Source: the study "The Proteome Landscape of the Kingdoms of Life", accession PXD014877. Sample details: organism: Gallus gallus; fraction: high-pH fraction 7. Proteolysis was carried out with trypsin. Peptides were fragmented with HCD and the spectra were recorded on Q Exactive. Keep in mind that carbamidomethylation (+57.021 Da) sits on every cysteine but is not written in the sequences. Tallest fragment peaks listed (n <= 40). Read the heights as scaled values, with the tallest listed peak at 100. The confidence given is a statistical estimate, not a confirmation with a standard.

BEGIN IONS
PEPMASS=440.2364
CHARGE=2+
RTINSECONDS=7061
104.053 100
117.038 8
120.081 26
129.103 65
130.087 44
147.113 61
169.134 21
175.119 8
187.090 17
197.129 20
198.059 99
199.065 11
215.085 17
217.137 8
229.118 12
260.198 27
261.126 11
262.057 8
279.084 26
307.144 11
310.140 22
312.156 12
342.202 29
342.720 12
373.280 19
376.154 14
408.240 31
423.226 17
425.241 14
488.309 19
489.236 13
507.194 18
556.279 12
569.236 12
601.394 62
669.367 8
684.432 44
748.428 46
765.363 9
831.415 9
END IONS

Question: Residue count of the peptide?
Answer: A total of 7 residues.

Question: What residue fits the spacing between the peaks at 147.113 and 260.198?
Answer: The spacing of 113.085 matches leucine or isoleucine (L/I), whose residue mass is 113.084.

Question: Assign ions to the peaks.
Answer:
147.113,y1 +K
260.198,y2 +L
373.280,y3 +L
488.309,y4 +D
601.394,y5 +L
748.428,y6 +M[+15.9949]
279.084,b2 +MM[+15.9949]
507.194,b4 +LD
129.103,y1-H2O
130.087,y1-NH3
684.432,y6-CH4SO
215.085,b2-CH4SO
556.279,b5-CH4SO
669.367,b6-CH4SO
408.240,precursor-CH4SO 2+
229.118,LD internal
261.126,M[+15.9949]L internal
342.202,LDL internal
376.154,M[+15.9949]LD internal
489.236,M[+15.9949]LDL internal
104.053,immonium M

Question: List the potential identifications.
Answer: MM[+15.9949]LDLLK (confidence 95%)

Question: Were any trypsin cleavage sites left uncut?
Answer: No.

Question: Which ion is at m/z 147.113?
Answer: It is y1 at m/z 147.113: the last residue (K), charge 1+.

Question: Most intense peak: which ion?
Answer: Ion immonium M is the peak at m/z 104.053: the immonium ion of methionine.

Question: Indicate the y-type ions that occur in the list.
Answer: y1, y2, y3, y4, y5 and y6.